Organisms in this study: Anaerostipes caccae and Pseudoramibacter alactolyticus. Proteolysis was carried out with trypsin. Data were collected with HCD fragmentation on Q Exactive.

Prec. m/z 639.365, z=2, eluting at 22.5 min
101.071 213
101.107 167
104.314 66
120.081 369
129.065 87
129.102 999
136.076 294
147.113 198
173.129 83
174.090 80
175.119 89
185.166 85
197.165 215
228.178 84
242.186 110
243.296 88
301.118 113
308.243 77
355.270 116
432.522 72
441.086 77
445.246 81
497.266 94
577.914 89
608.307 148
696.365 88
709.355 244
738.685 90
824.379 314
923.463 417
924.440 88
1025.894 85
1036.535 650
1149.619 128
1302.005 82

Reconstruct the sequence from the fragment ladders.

The precursor appears at m/z 639.365 with charge 2+; its neutral mass is 1276.715 Da.

For the y series, read from the C-terminus and start from water plus a proton (19.018):
y1 175.119: +156.101 = R
y? 445.246: +270.127 = tentatively N + R, order unknown
y? 608.307: +163.061 = Y
y? 709.355: +101.048 = T
y? 824.379: +115.024 = D
y? 923.463: +99.084 = V
y? 1036.535: +113.072 = L/I
y? 1149.619: +113.084 = L/I
MH+ exceeds the last y ion by 128.10, corresponding to K

b ladder as read from the N-terminus, with a proton (1.007) as the base:
b2 242.186: +241.179 = tentatively K + L/I, order unknown
b3 355.270: +113.084 = L/I

That gives KLLVDTY<gap 270.127>R; these steps do not settle the rest. Leu and Ile weigh the same, so both are written L.

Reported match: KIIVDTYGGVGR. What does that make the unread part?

270.127: GGVG, 270.133 by calculation
Whole peptide: calculated 1276.714 Da, measured 1276.715.

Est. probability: 99%
Peak annotations:
101.107 → a1
136.076 → imm. Y
175.119 → y1
242.186 → b2
355.270 → b3
445.246 → y5
608.307 → y6
709.355 → y7
824.379 → y8
923.463 → y9
1036.535 → y10
1149.619 → y11